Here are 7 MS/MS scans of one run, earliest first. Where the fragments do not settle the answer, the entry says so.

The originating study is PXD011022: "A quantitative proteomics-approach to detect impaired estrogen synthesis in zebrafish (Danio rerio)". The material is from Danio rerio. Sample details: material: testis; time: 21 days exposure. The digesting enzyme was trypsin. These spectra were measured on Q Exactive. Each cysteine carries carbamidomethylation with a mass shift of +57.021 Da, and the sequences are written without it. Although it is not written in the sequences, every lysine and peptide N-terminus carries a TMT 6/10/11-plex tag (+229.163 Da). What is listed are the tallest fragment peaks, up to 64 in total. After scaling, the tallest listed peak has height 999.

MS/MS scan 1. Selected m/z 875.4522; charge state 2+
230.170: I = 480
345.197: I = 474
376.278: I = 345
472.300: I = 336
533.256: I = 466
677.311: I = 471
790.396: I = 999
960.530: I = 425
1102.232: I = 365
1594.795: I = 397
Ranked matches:
1) DGMSGLP[Oxidation]GPIGPPGPR [15%]
2) DGMSGLPGPIGPP[Oxidation]GPR [15%]
3) anything else [70%]
The site of the modification is ambiguous.
Fragment ions for the leading candidate: tag ion = 230.170, b1 = 345.197, b3 = 533.256, b5 = 677.311, b6 = 790.396, y10 = 960.530

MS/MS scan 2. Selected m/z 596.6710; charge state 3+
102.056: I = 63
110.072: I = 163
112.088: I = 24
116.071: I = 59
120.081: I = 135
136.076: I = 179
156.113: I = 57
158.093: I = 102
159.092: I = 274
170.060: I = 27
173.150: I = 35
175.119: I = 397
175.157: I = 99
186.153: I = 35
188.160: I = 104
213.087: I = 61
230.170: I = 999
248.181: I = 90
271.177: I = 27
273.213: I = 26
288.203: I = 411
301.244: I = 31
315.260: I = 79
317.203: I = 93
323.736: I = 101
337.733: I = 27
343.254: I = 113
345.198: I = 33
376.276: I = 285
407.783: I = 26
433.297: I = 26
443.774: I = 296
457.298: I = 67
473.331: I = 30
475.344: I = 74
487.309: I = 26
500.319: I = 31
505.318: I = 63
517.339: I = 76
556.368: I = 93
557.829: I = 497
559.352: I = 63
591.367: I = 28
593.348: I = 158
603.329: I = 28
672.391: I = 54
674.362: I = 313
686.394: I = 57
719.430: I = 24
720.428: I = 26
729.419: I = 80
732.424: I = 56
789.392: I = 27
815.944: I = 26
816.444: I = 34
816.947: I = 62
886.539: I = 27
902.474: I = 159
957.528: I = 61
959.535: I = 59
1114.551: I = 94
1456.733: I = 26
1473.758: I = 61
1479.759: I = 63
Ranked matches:
1) SKPDIDAWELR [70%]
2) SKPDLDAWELR [30%]
The I/L forms fit the peaks equally well.
Fragment ions for the leading candidate: imm E = 102.056, imm R-NH3 = 112.088, y1-NH3 = 158.093, imm W = 159.092, y1 = 175.119, int. PD = 213.087, tag ion = 230.170, y2-NH3 = 271.177, y2 = 288.203, b1 = 317.203, b2++ = 337.733, b4++ = 443.774, b5++ = 500.319, b6++ = 557.829, b7++ = 593.348, y4 = 603.329, y5 = 674.362, b8++ = 686.394, y6 = 789.392, b4 = 886.539, y7 = 902.474, y9 = 1114.551

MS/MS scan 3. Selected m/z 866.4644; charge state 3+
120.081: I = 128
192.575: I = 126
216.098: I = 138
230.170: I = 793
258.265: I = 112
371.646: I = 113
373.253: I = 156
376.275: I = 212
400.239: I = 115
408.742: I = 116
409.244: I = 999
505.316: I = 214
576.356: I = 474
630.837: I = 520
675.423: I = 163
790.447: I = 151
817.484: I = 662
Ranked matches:
1) KDDPMTNLNTAFDVAEK with an M+1 precursor [90%]
Monoisotopic mass: 2595.3823 Da
Protein: Alpha-actinin-1 isoform X6 (actn1, A0AB32T375)
Fragment ions: imm F = 120.081, int. TN = 216.098, tag ion = 230.170, y1 = 376.275, b3-H2O++ = 400.239, b3++ = 409.244, y2 = 505.316, y3 = 576.356, b7++ = 630.837, y4 = 675.423, y5 = 790.447, b3 = 817.484

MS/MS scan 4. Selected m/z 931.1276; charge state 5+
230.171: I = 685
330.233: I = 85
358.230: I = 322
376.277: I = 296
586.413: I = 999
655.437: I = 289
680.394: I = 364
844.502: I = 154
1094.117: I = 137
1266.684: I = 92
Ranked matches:
1) QPPQIQPAKPASQIEDLPSLKPIDQNPSVEEPLK with an M+3 precursor [25%]
2) QPPQIQPAKPASQIEDLPSLKPIDQN[Deamidated]PSVEEPLK with an M+2 precursor [20%]
3) QPPQIQPAKPASQIEDLPSLKPIDQ[Deamidated]NPSVEEPLK with an M+2 precursor [10%]
4) anything else [45%]
Deamidation and a 13C precursor both add about 1 Da.
Fragment ions for the leading candidate: tag ion = 230.171, a1 = 330.233, b1 = 358.230, y1 = 376.277, y3 = 586.413, int. PSLK = 655.437, b4 = 680.394, y5 = 844.502, b16++ = 1094.117

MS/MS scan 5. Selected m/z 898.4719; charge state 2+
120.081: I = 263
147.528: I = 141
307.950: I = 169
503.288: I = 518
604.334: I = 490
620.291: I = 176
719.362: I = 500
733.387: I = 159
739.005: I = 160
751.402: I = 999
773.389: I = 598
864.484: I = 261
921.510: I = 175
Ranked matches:
1) MAATFIGNSTAIQEL [90%]
Monoisotopic mass: 1794.9389 Da
Mass error: -5.4 ppm
Peptide ends: one end was not made by the enzyme
Fragment ions: imm F = 120.081, b3 = 503.288, b4 = 604.334, b5-H2O = 733.387, b5 = 751.402, b6 = 864.484, b7 = 921.510

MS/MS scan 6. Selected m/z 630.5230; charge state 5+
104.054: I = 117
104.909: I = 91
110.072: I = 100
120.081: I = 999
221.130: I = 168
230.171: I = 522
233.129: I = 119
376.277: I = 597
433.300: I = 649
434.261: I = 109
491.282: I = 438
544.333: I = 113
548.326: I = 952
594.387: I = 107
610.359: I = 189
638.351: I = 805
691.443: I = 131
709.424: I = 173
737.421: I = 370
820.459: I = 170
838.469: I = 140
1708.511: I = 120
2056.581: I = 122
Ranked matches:
1) GFGFVTFENPDDAKDALEGMN[Deamidated]GK with an M+1 precursor [90%]
Monoisotopic mass: 3146.5839 Da
Protein: Cold-inducible RNA-binding protein A (cirbpa, Q566W6)
Fragment ions: imm M = 104.054, imm F = 120.081, tag ion = 230.171, y1 = 376.277, y2 = 433.300, b2 = 434.261, b3 = 491.282, int. DAK = 544.333, y3 = 548.326, a4 = 610.359, b4 = 638.351, a5 = 709.424, b5 = 737.421, b6-H2O = 820.459, b6 = 838.469

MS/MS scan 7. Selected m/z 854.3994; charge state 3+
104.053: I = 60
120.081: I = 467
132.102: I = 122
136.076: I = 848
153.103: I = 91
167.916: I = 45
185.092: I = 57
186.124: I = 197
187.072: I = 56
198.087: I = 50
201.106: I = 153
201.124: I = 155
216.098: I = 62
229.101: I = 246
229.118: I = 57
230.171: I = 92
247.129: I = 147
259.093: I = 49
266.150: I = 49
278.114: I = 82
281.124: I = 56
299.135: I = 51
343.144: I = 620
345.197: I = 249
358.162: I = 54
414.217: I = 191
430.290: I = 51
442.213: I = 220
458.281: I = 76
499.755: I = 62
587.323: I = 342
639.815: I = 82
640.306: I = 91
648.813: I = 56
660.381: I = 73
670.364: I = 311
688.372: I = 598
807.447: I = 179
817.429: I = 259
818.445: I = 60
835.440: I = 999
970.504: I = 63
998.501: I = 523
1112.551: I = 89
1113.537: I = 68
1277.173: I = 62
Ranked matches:
1) DIETFYNTTVEEMPMNVADL [90%]
Monoisotopic mass: 2560.1916 Da
Mass error: -5.9 ppm
Peptide ends: one end was not made by the enzyme
Fragment ions: imm M = 104.053, imm F = 120.081, y1 = 132.102, imm Y = 136.076, int. AD = 187.072, int. NT-H2O = 198.087, int. MP-CO = 201.106, int. TV = 201.124, int. NT = 216.098, int. MP = 229.101, y2-H2O = 229.118, tag ion = 230.171, y2 = 247.129, int. EE = 259.093, int. YN = 278.114, int. PMN = 343.144, b1 = 345.197, int. VEE = 358.162, a2 = 430.290, int. PMNV = 442.213, b2 = 458.281, b3 = 587.323, a4 = 660.381, b4-H2O = 670.364, b4 = 688.372, a5 = 807.447, b5-H2O = 817.429, b5 = 835.440, a6 = 970.504, b6 = 998.501, b7 = 1112.551